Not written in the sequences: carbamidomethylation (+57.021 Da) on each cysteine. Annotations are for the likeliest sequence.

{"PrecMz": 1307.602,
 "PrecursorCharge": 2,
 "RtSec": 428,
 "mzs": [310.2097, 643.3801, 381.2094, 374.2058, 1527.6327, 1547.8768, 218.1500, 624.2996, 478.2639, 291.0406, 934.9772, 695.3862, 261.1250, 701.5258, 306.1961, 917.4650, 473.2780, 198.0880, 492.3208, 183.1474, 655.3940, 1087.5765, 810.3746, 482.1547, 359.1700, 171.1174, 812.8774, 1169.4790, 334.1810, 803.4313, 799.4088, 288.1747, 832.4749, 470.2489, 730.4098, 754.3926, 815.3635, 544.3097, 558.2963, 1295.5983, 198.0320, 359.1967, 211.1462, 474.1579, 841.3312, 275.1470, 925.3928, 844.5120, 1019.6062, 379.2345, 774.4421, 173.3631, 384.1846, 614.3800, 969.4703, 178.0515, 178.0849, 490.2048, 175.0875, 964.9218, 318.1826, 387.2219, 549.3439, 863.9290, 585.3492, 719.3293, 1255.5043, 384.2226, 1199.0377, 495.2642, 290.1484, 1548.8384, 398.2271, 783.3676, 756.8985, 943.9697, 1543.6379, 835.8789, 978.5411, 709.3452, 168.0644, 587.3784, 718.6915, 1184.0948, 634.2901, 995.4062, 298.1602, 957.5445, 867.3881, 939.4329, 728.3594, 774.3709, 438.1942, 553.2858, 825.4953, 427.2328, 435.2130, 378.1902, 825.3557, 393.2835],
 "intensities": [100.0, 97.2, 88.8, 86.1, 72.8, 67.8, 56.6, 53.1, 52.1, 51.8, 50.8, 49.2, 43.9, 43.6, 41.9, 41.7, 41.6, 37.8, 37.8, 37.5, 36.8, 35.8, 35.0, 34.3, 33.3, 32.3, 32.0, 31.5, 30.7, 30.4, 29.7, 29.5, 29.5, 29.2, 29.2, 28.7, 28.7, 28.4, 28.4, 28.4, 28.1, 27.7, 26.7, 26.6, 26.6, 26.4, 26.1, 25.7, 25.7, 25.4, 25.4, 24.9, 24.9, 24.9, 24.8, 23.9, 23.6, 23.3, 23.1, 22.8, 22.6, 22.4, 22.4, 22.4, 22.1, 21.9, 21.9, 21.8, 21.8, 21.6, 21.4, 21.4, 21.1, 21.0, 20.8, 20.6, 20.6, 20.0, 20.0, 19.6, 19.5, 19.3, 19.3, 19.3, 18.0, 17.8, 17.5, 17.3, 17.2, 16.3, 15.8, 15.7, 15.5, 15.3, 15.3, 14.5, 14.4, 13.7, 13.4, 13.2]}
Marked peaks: y2 (218.1500), internal PIV (310.2097), b2 (334.1810), internal YPI (374.2058), y3 (381.2094), internal YPIV (473.2780), y4 (495.2642), b4 (544.3097), y5 (624.2996), b5 (643.3801), b6 (730.4098), y6 (810.3746), b7-H2O (825.4953), y7 (925.3928), b9 (1087.5765), b19^2 (1199.0377), y12 (1527.6327)
Match: K(ac)YPIVSIEDPFDQDDWENYAK
Confidence: 75%
Alternative assignments: (ac)-KYPIVSIEDPFDQDDWENYAK, 5%; something unlisted, 20%
Localization is not certain.

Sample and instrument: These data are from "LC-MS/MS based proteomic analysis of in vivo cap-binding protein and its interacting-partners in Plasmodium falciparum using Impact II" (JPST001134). The biological source of the sample is Plasmodium falciparum 3D7. The study asks which Plasmodium falciparum proteins bind the mRNA 5′-cap in vivo, to test whether eIF4E, eIF4A and eIF4G form an eIF4F complex. Native parasite protein extract was bound to m7GTP agarose beads, eluted with m7GTP and analysed by LC-MS/MS, with non-methylated GTP beads as the control. Recorded for this sample: strain: 3D7. Proteins were proteolysed with trypsin. MS used: impact II.